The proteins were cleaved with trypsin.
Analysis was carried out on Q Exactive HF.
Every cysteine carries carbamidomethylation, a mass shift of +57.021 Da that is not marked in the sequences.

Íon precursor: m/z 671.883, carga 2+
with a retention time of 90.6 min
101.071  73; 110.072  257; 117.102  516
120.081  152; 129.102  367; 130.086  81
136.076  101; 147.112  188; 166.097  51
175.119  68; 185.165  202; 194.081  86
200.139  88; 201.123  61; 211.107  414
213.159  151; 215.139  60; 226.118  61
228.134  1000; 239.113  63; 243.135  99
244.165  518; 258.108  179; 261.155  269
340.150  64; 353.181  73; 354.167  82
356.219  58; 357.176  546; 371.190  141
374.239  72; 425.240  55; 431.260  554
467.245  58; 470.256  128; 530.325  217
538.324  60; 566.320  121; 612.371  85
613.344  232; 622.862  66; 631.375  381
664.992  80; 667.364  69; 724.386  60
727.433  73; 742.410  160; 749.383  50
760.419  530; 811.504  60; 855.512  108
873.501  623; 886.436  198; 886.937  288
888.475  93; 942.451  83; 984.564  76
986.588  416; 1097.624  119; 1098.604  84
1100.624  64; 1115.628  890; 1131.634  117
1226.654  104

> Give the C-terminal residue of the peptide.
Lysine, K.

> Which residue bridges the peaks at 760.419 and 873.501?
The spacing of 113.082 matches leucine or isoleucine (L/I), whose residue mass is 113.084.

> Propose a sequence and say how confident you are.
VQELLETVGLNK [99%]

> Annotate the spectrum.
101.071 immonium Q
129.102 y1-H2O
130.086 y1-NH3
147.112 y1
200.139 a2
201.123 int TV
211.107 b2-NH3
215.139 int EL-CO
228.134 b2
243.135 int EL
258.108 int QE
261.155 y2
340.150 b3-NH3
353.181 int QEL-H2O
356.219 int ELL
357.176 b3
371.190 int QEL
374.239 y3
431.260 y4
470.256 b4
530.325 y5
566.320 b5-NH3
613.344 y11-H2O^2
631.375 y6
742.410 y7-H2O
760.419 y7
873.501 y8
986.588 y9
1097.624 y10-H2O
1098.604 y10-NH3
1115.628 y10
1226.654 y11-NH3

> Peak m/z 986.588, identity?
That peak, m/z 986.588, is y9: the last 9 residues (LLETVGLNK), charge 1+.